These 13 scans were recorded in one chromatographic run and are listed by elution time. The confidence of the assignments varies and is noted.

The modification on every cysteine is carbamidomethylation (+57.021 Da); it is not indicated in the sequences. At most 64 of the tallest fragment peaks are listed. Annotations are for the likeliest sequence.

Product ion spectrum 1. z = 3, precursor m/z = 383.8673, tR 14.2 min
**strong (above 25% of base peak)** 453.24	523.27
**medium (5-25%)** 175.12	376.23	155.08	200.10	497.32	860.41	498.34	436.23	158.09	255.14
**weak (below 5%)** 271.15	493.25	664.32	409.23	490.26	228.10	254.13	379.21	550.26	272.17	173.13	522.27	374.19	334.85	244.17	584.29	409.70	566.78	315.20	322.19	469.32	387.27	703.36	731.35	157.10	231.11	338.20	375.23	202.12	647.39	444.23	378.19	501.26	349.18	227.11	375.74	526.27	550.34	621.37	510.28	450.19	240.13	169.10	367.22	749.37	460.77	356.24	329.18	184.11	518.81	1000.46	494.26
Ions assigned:
175.12  y1+
860.41  y10-NH3+
436.23  y4+
158.09  y1-NH3+
271.15  b3+
493.25  y5+
254.13  b3-NH3+
379.21  y3+
322.19  y2+
Call: GGRGGRGGGGGFR picked at isotope +2 0.99

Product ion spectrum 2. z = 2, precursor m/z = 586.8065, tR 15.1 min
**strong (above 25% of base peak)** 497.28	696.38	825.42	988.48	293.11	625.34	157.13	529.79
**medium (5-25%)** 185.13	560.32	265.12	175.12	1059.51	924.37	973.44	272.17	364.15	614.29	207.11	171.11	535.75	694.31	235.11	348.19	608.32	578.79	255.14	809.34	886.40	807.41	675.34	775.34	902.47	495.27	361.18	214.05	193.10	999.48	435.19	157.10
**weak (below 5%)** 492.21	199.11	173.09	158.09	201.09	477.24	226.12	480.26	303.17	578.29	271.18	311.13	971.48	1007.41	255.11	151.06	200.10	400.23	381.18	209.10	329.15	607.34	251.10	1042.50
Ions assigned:
497.28  y4+
696.38  y6+
825.42  y7+
988.48  y8+
293.11  int YE
625.34  y5+
157.13  a2+
185.13  b2+
265.12  int YE-CO
175.12  y1+
1059.51  y9+
272.17  y2+
364.15  int AYE
207.11  int AY-CO
235.11  int AY
348.19  b3+
255.14  y2-NH3+
807.41  y7-H2O+
435.19  int AYEA
492.21  int YEAQ
173.09  int EA-CO
158.09  y1-NH3+
201.09  int EA
477.24  b4+
226.12  int QP
480.26  y4-NH3+
578.29  parent-NH3++
311.13  int EAQ-H2O
200.10  int AQ
400.23  y3+
329.15  int EAQ
1042.50  y9-NH3+
Call: LAYEAQPQPR 0.75; else other 0.25

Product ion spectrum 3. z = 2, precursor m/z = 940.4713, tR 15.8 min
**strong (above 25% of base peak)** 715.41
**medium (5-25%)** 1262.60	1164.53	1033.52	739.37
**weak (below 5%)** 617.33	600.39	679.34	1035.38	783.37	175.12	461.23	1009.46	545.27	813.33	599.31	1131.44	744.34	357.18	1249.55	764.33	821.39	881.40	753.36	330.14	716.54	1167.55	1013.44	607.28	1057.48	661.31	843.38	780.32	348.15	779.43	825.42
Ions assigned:
739.37  y6+
175.12  y1+
1167.55  y10+
Call: WRNAGKAPYPLCGSFR 0.35; else other 0.65

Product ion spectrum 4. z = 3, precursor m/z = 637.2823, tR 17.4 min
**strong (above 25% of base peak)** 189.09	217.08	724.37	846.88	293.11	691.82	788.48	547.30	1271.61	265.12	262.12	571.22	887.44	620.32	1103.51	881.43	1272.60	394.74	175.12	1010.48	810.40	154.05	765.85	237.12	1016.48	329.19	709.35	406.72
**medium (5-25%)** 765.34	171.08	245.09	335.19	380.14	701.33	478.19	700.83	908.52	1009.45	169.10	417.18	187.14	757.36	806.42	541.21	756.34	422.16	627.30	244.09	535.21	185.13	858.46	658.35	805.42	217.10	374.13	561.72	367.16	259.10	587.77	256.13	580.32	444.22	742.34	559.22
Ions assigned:
189.09  a2+
217.08  b2+
724.37  y7+
846.88  y15++
691.82  y13-H2O++
1271.61  y12+
887.44  y8+
1103.51  y10+
765.85  y14++ isotope
1016.48  y9+
765.34  y14++
380.14  b3+
701.33  y13++ isotope
700.83  y13++
756.34  y14-H2O++
422.16  int EYE
627.30  y12-H2O++
587.77  y11++
256.13  int PAS
580.32  y5+
444.22  y8++
Call: SEYEEPASEYGSGYGRK picked at isotope +1 0.99

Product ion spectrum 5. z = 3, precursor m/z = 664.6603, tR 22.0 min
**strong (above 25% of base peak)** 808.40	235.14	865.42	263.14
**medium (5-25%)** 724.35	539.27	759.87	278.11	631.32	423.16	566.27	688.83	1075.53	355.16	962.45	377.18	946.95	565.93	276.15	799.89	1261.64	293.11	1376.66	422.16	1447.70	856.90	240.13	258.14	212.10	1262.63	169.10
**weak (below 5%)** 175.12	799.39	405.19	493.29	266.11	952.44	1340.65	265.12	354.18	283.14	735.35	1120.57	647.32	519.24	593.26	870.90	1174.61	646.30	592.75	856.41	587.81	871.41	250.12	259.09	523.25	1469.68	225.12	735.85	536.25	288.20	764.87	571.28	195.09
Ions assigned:
808.40  y15++
235.14  a2+
865.42  y16++
263.14  b2+
724.35  y13++
539.27  y15+++
759.87  y14++
278.11  int YN
631.32  y11++
688.83  y12++
1075.53  y9+
355.16  int PAAD
962.45  y8+
377.18  b3+
946.95  y17++
276.15  y2+
799.89  y15-NH3++
1261.64  y11+
1376.66  y12+
1447.70  y13+
856.90  y16-NH3++
240.13  int PAA
258.14  y2-H2O+
212.10  int NP
169.10  int PA
799.39  y15-H2O++
405.19  y3+
354.18  int NPAA
283.14  int NPA
519.24  y4+
1174.61  y10+
856.41  y16-H2O++
587.81  y10++
250.12  int YN-CO
259.09  int EE
Call: VYNPAADSVIGRTENEEK 0.75; else other 0.25

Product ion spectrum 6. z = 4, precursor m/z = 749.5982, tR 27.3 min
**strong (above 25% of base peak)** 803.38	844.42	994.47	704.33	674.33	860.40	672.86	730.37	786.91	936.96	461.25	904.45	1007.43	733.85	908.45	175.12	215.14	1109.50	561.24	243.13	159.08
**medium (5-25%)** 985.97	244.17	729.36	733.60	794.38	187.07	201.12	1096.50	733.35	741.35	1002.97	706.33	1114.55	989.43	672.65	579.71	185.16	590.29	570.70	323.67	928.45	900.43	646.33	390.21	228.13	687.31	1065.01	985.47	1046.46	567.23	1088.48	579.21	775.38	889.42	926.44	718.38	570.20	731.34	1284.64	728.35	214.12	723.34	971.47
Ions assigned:
803.38  b7+
844.42  y15++
994.47  y18++
704.33  y6+
674.33  b6+
860.40  b8+
672.86  y12++
730.37  y13++
786.91  y14++
936.96  y17++
461.25  y4+
904.45  y8+
1007.43  b9+
733.85  parent-CH4SO++++ 2nd isotope
908.45  y16++
175.12  y1+
215.14  int IT
561.24  b5+
243.13  int IE
159.08  int DA-CO
985.97  y18-NH3++
733.60  parent-CH4SO++++ isotope
187.07  int DA
201.12  int TV
1096.50  b20++
733.35  parent-CH4SO++++
1114.55  y10-NH3+
989.43  b18++
590.29  y5+
928.45  y17-NH3++
646.33  a6+
390.21  y3+
228.13  int NI
687.31  y6-NH3+
985.47  y18-H2O++
775.38  a7+
731.34  y20+++
214.12  int VN
Call: SMRDAIEGM(ox)N(deam)GQDLDGRNITVNEAQSR picked at isotope +1 0.90

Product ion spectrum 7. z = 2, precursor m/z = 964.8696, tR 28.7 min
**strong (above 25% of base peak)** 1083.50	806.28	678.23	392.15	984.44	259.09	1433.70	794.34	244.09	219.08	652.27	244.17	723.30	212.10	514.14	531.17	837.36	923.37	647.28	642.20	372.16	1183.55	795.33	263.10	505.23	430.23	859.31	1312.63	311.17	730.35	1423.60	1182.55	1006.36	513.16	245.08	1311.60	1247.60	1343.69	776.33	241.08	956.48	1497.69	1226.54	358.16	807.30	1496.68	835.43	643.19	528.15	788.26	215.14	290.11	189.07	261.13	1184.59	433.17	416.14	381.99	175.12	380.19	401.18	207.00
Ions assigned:
806.28  y7+
678.23  y6+
392.15  b3+
259.09  y2-H2O+
794.34  b7+
652.27  b5+
723.30  b6+
923.37  b8+
263.10  b2+
505.23  b4+
1006.36  y9+
776.33  b7-H2O+
358.16  int DEL
416.14  int QN(deam)GD
Call: FDELM(ox)AAEAEQN(deam)GDNEE 0.75; else FDELM(ox)AAEAEQNGDN(deam)EE 0.15
The fragments leave the site open.

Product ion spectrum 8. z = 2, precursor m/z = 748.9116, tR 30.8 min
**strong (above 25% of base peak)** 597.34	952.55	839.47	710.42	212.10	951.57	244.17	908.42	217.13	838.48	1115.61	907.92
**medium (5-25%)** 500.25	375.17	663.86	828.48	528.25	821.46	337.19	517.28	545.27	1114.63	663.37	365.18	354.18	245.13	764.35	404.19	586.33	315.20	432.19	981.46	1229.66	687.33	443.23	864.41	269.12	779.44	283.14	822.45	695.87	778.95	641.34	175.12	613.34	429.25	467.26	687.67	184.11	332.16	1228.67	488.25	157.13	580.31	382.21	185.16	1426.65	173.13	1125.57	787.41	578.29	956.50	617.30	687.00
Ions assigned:
597.34  y6+
952.55  y9+
839.47  y8+
710.42  y7+
244.17  y2+
1115.61  y10+
375.17  int PNY
663.86  y12++
528.25  b5-NH3+
517.28  a5+
545.27  b5+
365.18  b4-NH3+
354.18  int PANA
315.20  y3+
432.19  int GPNY
1229.66  y11+
269.12  int GPN
283.14  int PAN
641.34  b6-NH3+
429.25  y4+
488.25  int PNYL
580.31  y6-NH3+
382.21  b4+
787.41  b7+
Call: LGPNYLQ(deam)LPANAPK 0.70; else LGPNYLQLPANAPK picked at isotope +1 0.25
The 1 Da shift has two readings: isotope or deamidation.

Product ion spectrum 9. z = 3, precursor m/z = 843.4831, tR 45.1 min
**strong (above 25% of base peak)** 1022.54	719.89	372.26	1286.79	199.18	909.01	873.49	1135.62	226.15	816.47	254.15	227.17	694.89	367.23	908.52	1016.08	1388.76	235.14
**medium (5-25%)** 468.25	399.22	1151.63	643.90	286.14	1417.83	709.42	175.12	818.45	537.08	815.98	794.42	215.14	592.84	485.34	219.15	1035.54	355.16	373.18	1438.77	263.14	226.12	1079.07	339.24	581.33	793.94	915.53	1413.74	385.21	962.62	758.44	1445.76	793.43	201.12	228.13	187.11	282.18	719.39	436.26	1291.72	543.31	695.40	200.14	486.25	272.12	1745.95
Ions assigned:
1022.54  b20++
372.26  y3+
1286.79  y11+
199.18  a2+
909.01  y17++
873.49  y16++
226.15  int PK
227.17  b2+
1016.08  y19++
399.22  b4+
1151.63  y22++
643.90  y11++
286.14  int LGD
1417.83  y12+
709.42  y12++
815.98  y15++
215.14  int TI
485.34  y4+
339.24  int LPK
581.33  b6-H2O+
385.21  int LGDV
962.62  y8+
201.12  int VT
228.13  int NI
200.14  int NI-CO
272.12  int GDV
1745.95  y16+
Call: LLGDVTIAN(deam)GGVMPNIHNLLLPKK 0.80; else other 0.20

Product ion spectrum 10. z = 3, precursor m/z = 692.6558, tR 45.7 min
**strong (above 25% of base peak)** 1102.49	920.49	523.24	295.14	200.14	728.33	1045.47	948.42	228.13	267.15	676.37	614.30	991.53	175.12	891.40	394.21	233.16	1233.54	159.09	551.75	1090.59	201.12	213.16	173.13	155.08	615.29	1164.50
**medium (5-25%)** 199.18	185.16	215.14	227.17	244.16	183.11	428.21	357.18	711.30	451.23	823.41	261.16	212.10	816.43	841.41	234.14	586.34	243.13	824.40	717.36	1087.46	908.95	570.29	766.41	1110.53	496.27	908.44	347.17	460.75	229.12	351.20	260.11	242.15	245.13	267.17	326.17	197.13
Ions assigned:
1102.49  y9+
523.24  y8++
200.14  a2+
728.33  b7+
1045.47  y8+
948.42  y7+
228.13  b2+
614.30  b5+
175.12  y1+
891.40  y6+
1233.54  y10+
159.09  immonium W
551.75  y9++
155.08  int GP
215.14  int LE-CO
428.21  b4+
357.18  b3+
711.30  b7-NH3+
451.23  y3+
823.41  b8-H2O+
212.10  int GPG
841.41  b8+
243.13  int LE
824.40  b8-NH3+
Call: NLEAWGGLMGPGYNYFER picked at isotope +2 0.99

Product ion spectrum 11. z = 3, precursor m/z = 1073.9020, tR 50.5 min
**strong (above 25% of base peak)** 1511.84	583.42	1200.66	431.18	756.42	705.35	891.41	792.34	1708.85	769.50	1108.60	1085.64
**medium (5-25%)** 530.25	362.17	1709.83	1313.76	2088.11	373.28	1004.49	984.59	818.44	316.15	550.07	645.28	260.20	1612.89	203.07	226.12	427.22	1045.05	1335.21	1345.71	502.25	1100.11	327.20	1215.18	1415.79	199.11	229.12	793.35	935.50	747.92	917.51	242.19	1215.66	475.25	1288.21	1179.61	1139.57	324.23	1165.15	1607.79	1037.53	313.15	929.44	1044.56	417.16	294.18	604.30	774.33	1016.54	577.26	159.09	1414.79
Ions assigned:
583.42  y5+
1200.66  y10+
431.18  b4+
792.34  b7+
769.50  y6+
1085.64  y9+
530.25  b5+
362.17  int VDF
1313.76  y11+
373.28  y3+
984.59  y8+
316.15  b3+
645.28  b6+
260.20  y2+
203.07  b2+
1345.71  y23++
502.25  a5+
242.19  y2-H2O+
475.25  int VDFL
1288.21  y22++
324.23  int PIL
1037.53  y18++
313.15  int PQS
774.33  b7-H2O+
577.26  int PQSYT
159.09  immonium W
Call: SDLDVDFLIKPQSYTP(ox)AIDTSQWPILLK 0.35; else SDLDVDFLIKP(ox)QSYTPAIDTSQWPILLK 0.35; else other 0.30
The fragments leave the site open.

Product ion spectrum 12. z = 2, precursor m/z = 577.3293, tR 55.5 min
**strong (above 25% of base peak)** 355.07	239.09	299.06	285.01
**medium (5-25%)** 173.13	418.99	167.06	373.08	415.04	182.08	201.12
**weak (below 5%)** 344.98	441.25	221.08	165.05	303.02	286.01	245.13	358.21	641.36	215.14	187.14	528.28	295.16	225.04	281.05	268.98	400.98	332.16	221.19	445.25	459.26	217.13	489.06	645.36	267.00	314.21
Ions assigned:
173.13  a2+
182.08  y1+
201.12  b2+
295.16  y2+
645.36  b6+
314.21  b3+
Call: SILSPFLTLY 0.80; else other 0.20

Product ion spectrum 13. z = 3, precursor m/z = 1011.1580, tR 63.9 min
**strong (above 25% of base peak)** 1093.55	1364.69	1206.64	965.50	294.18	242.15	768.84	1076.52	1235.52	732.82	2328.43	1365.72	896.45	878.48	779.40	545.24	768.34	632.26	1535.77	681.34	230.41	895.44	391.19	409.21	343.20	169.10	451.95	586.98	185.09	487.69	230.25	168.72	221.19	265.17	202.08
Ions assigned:
1093.55  y9+
1206.64  y10+
965.50  y8+
294.18  y2+
242.15  int LQ
1076.52  y9-NH3+
1235.52  b11-H2O+
779.40  y6+
545.24  b5+
632.26  b6+
391.19  y3-H2O+
409.21  y3+
169.10  int PA
202.08  a2+
Call: NDPAFSYEETVQTAISALQSVLQEDFK picked at isotope +1 0.90

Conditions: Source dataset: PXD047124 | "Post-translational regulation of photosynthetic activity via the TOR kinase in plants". The sample was taken from Nicotiana benthamiana. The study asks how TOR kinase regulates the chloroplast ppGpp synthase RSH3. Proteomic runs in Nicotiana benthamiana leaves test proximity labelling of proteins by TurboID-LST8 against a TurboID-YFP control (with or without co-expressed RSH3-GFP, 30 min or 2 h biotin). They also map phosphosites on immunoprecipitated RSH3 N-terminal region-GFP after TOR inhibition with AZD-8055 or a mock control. Conditions of this sample: material: leaf. Enzyme: trypsin. Which instrument and fragmentation? Q Exactive and HCD.